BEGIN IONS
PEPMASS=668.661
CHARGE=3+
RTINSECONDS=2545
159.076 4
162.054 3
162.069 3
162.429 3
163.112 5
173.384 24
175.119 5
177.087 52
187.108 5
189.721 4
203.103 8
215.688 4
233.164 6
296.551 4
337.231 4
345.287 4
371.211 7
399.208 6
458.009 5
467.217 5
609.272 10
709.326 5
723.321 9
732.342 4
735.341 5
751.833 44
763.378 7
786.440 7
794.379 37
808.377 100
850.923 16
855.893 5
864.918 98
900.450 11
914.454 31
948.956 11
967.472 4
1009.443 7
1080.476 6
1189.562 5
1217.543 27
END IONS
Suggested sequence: FLEGFHYDAHPMGILVSA
Assignment confidence: probable
Modifications: none; Monoisotopic mass: 2002.9611 Da; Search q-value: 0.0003; From protein: Citrate synthase (aarA, A0A0D8FWD8); Species: Ferrimicrobium acidiphilum; Measured neutral mass: 2002.961 Da; Cleavage: one end was not made by the enzyme
What each peak is:
- 808.377: b14(2+)
- 864.918: b15(2+)
- 177.087: y2
- 751.833: b13(2+)
- 914.454: b16(2+)
- 1217.543: b10
- 948.956: b17-H2O(2+)
- 609.272: b10(2+)
- 723.321: b12(2+)
- 1009.443: b8
- 1080.476: b9
- 233.164: a2
- 399.208: PMGI internal
- 187.108: VS internal
- 159.076: y2-H2O

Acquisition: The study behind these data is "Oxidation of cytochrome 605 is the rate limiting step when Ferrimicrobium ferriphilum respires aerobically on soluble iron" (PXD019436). The sample was obtained from Ferrimicrobium acidiphilum DSM 19497. Sample conditions: strain: DSM 19497; material: cells. Digested with trypsin. The fragmentation method was HCD, and the measurements were made on Orbitrap Fusion.